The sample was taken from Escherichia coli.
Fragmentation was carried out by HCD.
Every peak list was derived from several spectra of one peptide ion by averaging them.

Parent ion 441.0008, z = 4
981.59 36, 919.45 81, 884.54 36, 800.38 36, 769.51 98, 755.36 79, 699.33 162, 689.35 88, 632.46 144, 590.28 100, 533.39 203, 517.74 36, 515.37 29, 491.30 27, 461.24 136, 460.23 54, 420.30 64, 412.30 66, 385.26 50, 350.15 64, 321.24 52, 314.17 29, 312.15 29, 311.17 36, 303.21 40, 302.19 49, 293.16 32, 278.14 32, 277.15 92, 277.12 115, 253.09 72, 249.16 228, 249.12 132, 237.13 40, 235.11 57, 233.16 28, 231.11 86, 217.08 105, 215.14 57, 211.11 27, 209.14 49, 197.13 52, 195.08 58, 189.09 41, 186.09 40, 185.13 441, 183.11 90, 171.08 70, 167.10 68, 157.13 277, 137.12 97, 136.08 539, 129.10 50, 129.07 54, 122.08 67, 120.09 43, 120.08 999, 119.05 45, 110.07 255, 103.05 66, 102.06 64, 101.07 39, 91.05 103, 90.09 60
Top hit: YIFELNPDHVLVK[Label:13C(6)15N(2)]R[Label:13C(6)15N(4)] (prob. 99%)
Modified residues: a heavy SILAC label on K13 and a heavy SILAC label on R14 | Formula: C70[13C]12H127N15[15N]6O21 | Intensity explained: 58% | Bonds covered: 9 of 13
Peak identities: F immonium 120.08, Y immonium 136.08, y_1 185.13, H immonium 110.07, a_2 249.16, y_4 533.39, y_5 632.46, internal FE-CO 249.12, internal FE 277.12, y_6 769.51, b_2 277.15, internal DH 253.09, E immonium 102.06, y_3 420.30, internal PDH 350.15, y_2 321.24, y_6++ 385.26, internal HV-CO 209.14, internal HV 237.13, y_7 884.54, y_8 981.59, y_8++ 491.30